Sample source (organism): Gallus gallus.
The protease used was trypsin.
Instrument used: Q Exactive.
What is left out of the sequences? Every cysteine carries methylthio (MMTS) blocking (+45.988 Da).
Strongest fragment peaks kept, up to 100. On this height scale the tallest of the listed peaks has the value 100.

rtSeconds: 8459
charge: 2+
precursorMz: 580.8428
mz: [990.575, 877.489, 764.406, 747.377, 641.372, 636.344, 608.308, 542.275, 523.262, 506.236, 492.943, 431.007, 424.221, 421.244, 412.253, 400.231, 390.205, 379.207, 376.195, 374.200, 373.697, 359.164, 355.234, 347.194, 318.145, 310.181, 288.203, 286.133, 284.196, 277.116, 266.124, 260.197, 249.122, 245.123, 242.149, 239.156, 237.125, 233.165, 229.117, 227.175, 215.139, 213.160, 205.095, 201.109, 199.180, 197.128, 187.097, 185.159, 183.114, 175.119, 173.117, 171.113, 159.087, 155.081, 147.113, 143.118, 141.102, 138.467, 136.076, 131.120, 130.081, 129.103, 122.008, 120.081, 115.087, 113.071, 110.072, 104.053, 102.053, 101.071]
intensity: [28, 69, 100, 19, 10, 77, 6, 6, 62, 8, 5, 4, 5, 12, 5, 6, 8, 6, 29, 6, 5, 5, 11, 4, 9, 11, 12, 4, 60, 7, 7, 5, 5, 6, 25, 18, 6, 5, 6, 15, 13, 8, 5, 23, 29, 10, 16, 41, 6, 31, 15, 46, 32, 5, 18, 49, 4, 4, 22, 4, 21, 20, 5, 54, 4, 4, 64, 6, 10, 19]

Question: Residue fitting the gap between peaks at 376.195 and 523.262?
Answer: The gap equals 147.067 and corresponds to phenylalanine (F), which has a residue mass of 147.068.

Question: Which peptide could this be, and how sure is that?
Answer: GILLQLFGGSR (firm, 99%)

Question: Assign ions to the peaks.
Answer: 101.071 Imm-Q; 120.081 Imm-F; 143.118 a2; 171.113 b2; 175.119 y1; 199.180 int IL-CO; 205.095 int FG; 227.175 int IL; 242.149 int LQ; 245.123 y2-NH3; 284.196 b3; 355.234 int LLQ; 359.164 y4-NH3; 373.697 y7-H2O 2+; 376.195 y4; 506.236 y5-NH3; 523.262 y5; 636.344 y6; 747.377 y7-NH3; 764.406 y7; 877.489 y8; 990.575 y9